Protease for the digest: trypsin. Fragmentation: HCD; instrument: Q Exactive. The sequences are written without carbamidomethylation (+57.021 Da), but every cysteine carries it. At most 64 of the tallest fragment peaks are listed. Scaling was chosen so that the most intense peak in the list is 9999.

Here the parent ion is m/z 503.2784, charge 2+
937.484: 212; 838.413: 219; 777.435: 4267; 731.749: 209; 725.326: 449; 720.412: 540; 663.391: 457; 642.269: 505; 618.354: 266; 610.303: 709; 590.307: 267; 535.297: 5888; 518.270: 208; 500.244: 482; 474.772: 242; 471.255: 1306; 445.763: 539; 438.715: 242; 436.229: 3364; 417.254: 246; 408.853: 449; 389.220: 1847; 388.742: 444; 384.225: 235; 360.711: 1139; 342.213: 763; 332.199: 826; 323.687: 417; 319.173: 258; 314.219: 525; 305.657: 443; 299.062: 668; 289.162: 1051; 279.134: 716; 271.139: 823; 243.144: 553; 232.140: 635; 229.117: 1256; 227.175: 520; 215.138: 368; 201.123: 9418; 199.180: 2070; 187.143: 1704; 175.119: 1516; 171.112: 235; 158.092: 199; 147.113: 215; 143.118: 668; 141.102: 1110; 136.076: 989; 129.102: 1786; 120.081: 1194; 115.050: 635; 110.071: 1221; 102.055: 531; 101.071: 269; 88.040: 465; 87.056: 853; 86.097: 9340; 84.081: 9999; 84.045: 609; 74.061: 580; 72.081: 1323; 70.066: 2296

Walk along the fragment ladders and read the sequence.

The precursor, m/z 503.2784 with charge state 2+, has neutral mass 1004.542 Da.

y ladder, starting at 19.018 for water plus a proton, read from the C-terminus:
y1 175.119: +156.101 = R
y2 289.162: +114.043 = N
y3 436.229: +147.067 = F
y4 535.297: +99.068 = V
y 777.435: +242.138 = a gap, perhaps E + L/I, or K + N
Mass difference, last y ion to MH+: 228.11 = a gap, perhaps D + L/I, or E + V

The b ladder begins at 1.007 (a proton) and is read from the N-terminus:
b2 229.117: +228.110 = a gap, perhaps D + L/I, or E + V, or M + P
b 471.255: +242.138 = a gap, perhaps E + L/I, or K + N

So far the sequence reads [gap 228.110][gap 242.138]VFNR, with masses in place of the unread parts.

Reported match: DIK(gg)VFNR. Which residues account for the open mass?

228.110: DI, 228.111 by calculation
242.138: K(gg), 242.138 by calculation
Peptide mass: 1004.540 Da (calculated).

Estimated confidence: 99%
Labelled peaks: 72.081 immonium V, 86.097 immonium L/I, 87.056 immonium N, 88.040 a1, 120.081 immonium F, 158.092 y1-NH3, 175.119 y1, 201.123 a2, 229.117 b2, 289.162 y2, 314.219 int K(gg)V-CO, 342.213 int K(gg)V, 389.220 y5++, 436.229 y3, 445.763 y6++, 471.255 b3, 518.270 y4-NH3, 535.297 y4, 777.435 y5